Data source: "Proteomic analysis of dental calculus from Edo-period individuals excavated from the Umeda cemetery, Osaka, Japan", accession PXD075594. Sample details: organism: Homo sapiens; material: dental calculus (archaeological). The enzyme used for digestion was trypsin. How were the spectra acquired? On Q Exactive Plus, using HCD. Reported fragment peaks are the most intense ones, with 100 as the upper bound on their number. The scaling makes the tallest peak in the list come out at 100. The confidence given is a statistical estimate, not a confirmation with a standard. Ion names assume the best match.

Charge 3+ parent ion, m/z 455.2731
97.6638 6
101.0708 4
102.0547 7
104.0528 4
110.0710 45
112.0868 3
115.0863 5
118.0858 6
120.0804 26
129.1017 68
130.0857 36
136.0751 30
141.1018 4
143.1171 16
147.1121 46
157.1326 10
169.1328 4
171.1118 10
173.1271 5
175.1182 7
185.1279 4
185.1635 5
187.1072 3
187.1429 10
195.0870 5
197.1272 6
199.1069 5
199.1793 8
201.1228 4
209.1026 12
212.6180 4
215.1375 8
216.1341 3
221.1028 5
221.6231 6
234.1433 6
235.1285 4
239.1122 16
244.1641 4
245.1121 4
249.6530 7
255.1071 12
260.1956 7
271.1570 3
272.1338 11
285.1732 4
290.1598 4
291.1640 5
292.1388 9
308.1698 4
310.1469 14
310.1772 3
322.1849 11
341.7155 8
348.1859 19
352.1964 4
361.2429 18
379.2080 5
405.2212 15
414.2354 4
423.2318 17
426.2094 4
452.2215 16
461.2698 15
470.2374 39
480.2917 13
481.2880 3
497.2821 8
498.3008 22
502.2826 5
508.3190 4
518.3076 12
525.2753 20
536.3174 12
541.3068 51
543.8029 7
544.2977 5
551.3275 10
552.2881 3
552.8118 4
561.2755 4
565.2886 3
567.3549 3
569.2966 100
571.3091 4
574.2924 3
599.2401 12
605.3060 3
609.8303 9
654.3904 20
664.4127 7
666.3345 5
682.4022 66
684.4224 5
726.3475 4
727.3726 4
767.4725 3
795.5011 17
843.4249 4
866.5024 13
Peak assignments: y1 +K (147.1121) | y2 +I (260.1956) | y3 +T (361.2429) | y4 +H (498.3008) | y4²⁺ (249.6530) | y5²⁺ +A (285.1732) | y6²⁺ +L (341.7155) | y7 +I (795.5011) | b2 +DR (272.1338) | b4 +PT (470.2374) | b5 +V (569.2966) | b8 +ILA (866.5024) | b9²⁺ +H (502.2826) | b10²⁺ +T (552.8118) | y1-H2O (129.1017) | y1-NH3 (130.0857) | y4-H2O (480.2917) | y5-H2O (551.3275) | y6-H2O (664.4127) | b2-NH3 (255.1071) | b4-H2O (452.2215) | b10-H2O²⁺ (543.8029) | b10-NH3²⁺ (544.2977) | a5 (541.3068) | prec²⁺ (682.4022) | int AHT-H2O (292.1388) | int AHT (310.1469) | int LAH (322.1849) | int HTI (352.1964) | int LAHT (423.2318) | H immonium (110.0710) | R-NH3 immonium (112.0868)
First choice: DRPTVILAHTIK (almost certain, 99%)
Modified residues: none
Molecular formula: C61H106N18O17
Theoretical neutral mass: 1362.7983 Da
Mass error: -0.6 ppm
Share of listed intensity explained: 58%
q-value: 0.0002
Neutral mass: 1362.797 Da